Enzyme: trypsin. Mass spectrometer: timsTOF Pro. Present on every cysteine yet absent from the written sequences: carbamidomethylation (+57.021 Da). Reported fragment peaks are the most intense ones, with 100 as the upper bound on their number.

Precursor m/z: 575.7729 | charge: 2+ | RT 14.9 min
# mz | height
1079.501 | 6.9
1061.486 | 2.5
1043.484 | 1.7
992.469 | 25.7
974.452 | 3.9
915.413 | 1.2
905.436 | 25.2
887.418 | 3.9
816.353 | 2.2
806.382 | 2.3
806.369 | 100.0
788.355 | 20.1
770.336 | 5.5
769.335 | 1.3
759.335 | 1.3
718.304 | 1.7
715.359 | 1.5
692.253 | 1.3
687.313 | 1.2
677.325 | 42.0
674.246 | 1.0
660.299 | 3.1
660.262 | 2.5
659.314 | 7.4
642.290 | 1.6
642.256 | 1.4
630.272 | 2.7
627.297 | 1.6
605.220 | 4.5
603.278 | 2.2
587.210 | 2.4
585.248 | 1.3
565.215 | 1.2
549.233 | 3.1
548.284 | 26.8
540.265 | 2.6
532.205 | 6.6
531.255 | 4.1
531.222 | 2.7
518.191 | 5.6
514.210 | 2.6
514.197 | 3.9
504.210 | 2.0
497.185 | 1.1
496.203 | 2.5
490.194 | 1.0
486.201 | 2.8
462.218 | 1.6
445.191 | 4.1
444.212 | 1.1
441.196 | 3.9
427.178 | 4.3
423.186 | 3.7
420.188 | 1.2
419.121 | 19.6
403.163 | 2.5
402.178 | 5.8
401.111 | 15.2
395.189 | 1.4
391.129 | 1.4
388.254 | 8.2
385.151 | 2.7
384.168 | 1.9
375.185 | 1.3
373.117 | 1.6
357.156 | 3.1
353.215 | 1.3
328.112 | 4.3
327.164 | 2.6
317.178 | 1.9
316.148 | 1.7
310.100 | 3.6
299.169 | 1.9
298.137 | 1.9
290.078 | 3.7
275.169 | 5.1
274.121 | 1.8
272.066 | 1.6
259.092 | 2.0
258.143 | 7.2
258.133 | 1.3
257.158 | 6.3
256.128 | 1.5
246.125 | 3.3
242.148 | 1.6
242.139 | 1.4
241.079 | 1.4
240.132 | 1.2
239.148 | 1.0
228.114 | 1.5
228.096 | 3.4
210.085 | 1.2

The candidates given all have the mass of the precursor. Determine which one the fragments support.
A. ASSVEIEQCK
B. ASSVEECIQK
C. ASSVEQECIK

B
b and y ions matched to peaks: 6 for A, 8 for B and 6 for C.

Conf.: secure, 99%
Annotated peaks: 806.369 is y(6), 677.325 is y(5), 548.284 is y(4), 992.469 is y(8), 905.436 is y(7), 788.355 is y(6)-H2O, 419.121 is int(EEC), 401.111 is int(EEC-H2O), 388.254 is y(3), 659.314 is y(5)-H2O, 258.143 is y(2)-NH3, 1079.501 is y(9), 532.205 is int(EECI), 257.158 is y(2)-H2O, 402.178 is int(CIQ), 518.191 is int(VEEC), 275.169 is y(2), 445.191 is int(SVEE), 531.255 is y(4)-NH3, 974.452 is y(8)-H2O, 290.078 is int(EC), 228.096 is b(3)-H2O, 246.125 is int(CI-CO), 660.299 is y(5)-NH3, 385.151 is int(ECI-H2O), 531.222 is int(ECIQ), 327.164 is b(4)-H2O, 403.163 is int(ECI), 1061.486 is y(9)-H2O, 259.092 is int(EE), 298.137 is int(SVE-H2O), 274.121 is int(CI), 316.148 is int(SVE), 242.148 is int(IQ), 272.066 is int(EC-H2O), 241.079 is int(EE-H2O), 585.248 is b(6)-H2O, 444.212 is y(7)-H2O++